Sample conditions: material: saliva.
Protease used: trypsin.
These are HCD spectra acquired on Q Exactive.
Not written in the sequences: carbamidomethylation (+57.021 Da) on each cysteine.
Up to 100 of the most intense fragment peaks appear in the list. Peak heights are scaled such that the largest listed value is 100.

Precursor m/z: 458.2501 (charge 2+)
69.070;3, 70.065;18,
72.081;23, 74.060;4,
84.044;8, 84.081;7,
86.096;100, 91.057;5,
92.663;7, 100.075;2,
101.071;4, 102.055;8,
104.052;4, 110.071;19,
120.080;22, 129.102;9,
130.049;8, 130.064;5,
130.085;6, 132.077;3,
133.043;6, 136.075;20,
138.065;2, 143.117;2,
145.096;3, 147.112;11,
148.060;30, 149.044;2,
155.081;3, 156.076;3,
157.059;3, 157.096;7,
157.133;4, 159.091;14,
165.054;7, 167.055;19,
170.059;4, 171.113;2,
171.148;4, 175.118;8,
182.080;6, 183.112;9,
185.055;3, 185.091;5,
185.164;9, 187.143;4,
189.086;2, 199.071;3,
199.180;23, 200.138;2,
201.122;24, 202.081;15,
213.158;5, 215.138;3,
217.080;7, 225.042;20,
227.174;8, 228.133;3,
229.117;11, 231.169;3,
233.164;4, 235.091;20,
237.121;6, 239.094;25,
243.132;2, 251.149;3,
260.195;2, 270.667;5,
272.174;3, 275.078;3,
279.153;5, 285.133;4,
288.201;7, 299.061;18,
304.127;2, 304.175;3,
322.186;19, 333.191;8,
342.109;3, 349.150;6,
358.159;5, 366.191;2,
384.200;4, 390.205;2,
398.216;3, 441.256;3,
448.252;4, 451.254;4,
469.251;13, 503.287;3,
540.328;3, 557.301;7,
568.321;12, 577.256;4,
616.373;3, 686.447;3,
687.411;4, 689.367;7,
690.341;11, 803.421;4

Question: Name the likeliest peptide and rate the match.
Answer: ALHFVISE (98%)

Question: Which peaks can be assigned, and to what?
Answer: V immonium at 72.081 | E-H2O immonium at 84.044 | L/I immonium at 86.096 | E immonium at 102.055 | H immonium at 110.071 | F immonium at 120.080 | y1-H2O at 130.049 | y1 at 148.060 | a2 at 157.133 | y2-H2O at 217.080 | y2 at 235.091 | b3-H2O at 304.175 | b3 at 322.186 | y6^2 at 366.191 | int(HFV) at 384.200 | int(LHF) at 398.216 | a4 at 441.256 | b4 at 469.251 | a5 at 540.328 | b5 at 568.321

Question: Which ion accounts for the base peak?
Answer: The peak at m/z 86.096 is the ion L/I immonium, which here means the immonium ion of leucine or isoleucine.

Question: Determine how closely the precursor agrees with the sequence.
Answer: Error -0.6 ppm vs. calculated m/z 458.2504.

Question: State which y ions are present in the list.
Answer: y1, y2 and y6.

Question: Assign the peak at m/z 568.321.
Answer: Ion b5 is the peak at m/z 568.321: the first 5 residues (ALHFV), charge 1+.